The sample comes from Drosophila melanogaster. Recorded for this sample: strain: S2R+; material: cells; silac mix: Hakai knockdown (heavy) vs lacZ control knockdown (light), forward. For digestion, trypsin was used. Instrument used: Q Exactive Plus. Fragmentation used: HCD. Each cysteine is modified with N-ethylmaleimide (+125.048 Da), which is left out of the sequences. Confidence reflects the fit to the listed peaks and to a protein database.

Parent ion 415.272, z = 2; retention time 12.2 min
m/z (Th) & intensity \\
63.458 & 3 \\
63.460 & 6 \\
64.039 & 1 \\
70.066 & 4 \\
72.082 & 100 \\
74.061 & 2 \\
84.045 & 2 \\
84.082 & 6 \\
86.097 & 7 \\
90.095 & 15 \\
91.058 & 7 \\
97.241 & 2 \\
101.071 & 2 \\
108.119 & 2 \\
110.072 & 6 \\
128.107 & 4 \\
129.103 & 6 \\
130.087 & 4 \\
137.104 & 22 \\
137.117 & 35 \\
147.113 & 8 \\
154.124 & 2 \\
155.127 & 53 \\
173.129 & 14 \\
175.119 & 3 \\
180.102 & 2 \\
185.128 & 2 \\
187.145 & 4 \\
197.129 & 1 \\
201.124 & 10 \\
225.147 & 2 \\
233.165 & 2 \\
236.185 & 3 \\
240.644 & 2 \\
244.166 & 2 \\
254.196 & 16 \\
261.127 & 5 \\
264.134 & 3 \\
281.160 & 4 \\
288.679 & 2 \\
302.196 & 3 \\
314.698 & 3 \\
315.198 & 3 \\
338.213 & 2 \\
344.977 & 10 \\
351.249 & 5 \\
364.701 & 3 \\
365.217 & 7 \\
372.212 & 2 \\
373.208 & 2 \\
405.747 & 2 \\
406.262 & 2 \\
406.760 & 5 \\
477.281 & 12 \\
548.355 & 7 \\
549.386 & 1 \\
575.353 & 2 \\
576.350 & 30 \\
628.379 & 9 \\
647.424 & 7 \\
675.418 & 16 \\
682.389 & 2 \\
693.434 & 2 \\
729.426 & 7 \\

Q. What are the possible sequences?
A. NR(+10.01)PVVVK(+8.01) [probable, 90%]

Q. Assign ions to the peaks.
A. immonium P (70.066), immonium V (72.082), y1-H2O (137.117), y1 (155.127), int PV (197.129), y2-H2O (236.185), y2 (254.196), b2-NH3 (264.134), b2 (281.160), b5 2+ (288.679), b6 2+ (338.213), precursor-NH3 2+ (406.760), b4 (477.281), a5 (548.355), y5 (549.386), b5 (576.350), a6 (647.424), b6 (675.418)

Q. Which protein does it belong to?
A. dolichyl-diphosphooligosaccharide--protein glycotransferase (Stt3B, Q7KN63), residues 785 to 791.

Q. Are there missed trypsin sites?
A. No.

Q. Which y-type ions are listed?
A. y1, y2 and y5.